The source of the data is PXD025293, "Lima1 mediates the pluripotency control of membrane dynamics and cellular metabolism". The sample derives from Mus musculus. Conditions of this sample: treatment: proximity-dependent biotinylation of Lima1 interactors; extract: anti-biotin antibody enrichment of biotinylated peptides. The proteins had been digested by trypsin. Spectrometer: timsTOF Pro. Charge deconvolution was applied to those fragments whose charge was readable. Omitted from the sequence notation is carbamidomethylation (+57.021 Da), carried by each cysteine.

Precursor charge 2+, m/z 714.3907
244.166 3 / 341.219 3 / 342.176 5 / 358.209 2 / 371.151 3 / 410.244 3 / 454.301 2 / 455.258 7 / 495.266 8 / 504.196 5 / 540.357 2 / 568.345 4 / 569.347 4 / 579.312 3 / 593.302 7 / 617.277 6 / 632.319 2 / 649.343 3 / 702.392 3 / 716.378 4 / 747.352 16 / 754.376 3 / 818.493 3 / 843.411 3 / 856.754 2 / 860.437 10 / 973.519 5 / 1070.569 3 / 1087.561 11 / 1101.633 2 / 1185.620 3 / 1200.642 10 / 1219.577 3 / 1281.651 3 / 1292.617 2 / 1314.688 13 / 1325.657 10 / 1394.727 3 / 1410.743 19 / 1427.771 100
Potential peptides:
* INLNLIHDHNPK (99%)
Formula: C63H102N20O18
Matched intensity: 72%
Cleavages seen: 11 of 11
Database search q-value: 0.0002
Protein: Elongator complex protein 1 (Elp1, Q7TT37)
Location: 751-762
Matched peaks:
y2	244.166
y3	358.209
y4	495.266
y6	747.352
y7	860.437
y8	973.519
y9	1087.561
y10	1200.642
y11	1314.688
b3	341.219
b4	455.258
b5	568.345
b7	818.493
b9	1070.569
b11	1281.651
y7-NH3	843.411
y11-NH3++	649.343
parent	1427.771
int(NLN)	342.176
int(LNLI)	454.301
int(HDHN)	504.196